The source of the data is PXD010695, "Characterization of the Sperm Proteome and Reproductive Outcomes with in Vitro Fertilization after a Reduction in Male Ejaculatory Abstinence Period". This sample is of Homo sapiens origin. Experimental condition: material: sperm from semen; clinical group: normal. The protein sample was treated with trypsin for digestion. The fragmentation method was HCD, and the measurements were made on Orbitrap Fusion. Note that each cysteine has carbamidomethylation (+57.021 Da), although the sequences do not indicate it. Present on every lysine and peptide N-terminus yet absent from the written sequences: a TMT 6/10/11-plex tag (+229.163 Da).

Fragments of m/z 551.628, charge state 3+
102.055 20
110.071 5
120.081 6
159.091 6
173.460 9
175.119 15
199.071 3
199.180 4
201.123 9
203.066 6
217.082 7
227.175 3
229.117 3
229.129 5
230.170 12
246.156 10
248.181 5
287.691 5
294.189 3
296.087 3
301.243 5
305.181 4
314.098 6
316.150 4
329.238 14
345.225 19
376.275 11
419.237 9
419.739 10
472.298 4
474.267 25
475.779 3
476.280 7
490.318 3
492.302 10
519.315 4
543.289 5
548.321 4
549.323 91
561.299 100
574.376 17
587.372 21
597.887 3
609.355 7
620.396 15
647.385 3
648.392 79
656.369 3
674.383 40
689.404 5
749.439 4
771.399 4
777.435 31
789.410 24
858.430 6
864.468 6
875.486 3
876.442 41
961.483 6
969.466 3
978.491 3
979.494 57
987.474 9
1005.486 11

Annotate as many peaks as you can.
immonium E (102.06) | y1 (175.12) | ES-H2O internal (199.07) | LS internal (201.12) | SD internal (203.07) | ES internal (217.08) | VE internal (229.12) | y2-NH3 (229.13) | cleaved tag (230.17) | y2 (246.16) | a1 (301.24) | VES internal (316.15) | b1 (329.24) | y3 (345.23) | y4 (474.27) | b2 (492.30) | y5-H2O (543.29) | b3 (549.32) | y5 (561.30) | a4 (620.40) | b4 (648.39) | y6-H2O (656.37) | y6 (674.38) | a5 (749.44) | y7-H2O (771.40) | b5 (777.44) | y7 (789.41) | y8-H2O (858.43) | b6 (864.47) | y8 (876.44) | b7-H2O (961.48) | b7 (979.49) | y9-H2O (987.47) | y9 (1005.49)

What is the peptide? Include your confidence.
VYGVESDLSEVAR
Certainty: confident, 99%